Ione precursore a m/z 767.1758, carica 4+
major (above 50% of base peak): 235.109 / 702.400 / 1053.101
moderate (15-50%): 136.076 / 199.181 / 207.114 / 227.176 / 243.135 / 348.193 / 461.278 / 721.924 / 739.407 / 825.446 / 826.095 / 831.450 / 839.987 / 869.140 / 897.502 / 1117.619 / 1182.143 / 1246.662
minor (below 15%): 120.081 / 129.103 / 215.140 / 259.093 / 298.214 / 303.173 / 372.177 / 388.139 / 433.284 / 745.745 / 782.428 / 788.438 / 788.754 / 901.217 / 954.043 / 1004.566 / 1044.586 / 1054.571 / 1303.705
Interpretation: YAILIEEEPTLDHVLSLNIESILERR
How sure: secure
Calculated monoisotopic mass: 3064.6445 Da | Precursor mass error: +9.7 ppm | Intensity explained: 81% | Cleavages seen: 13 of 25 | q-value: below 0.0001 | Taxon: Methanococcus maripaludis
What each peak is: 721.924 -> y12^2 | 839.987 -> y14^2 | 897.502 -> y15^2 | 954.043 -> y16^2 | 1004.566 -> y17^2 | 1053.101 -> y18^2 | 702.400 -> y18^3 | 1117.619 -> y19^2 | 1182.143 -> y20^2 | 1246.662 -> y21^2 | 831.450 -> y21^3 | 869.140 -> y22^3 | 235.109 -> b2 | 348.193 -> b3 | 461.278 -> b4 | 1303.705 -> b23^2 | 1044.586 -> y18-17^2 | 207.114 -> a2 | 433.284 -> a4 | 199.181 -> internal IL-28 | 215.140 -> internal TL | 227.176 -> internal IL | 243.135 -> internal IE | 259.093 -> internal EE | 298.214 -> internal AIL | 372.177 -> internal IEE | 388.139 -> internal EEE | 136.076 -> immonium Y

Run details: The study's record names Nitratidesulfovibrio vulgaris str. Hildenborough and Methanococcus maripaludis S2. Peptides were generated by digestion with trypsin. The instrument was Orbitrap Exploris 480, and the fragmentation method was HCD.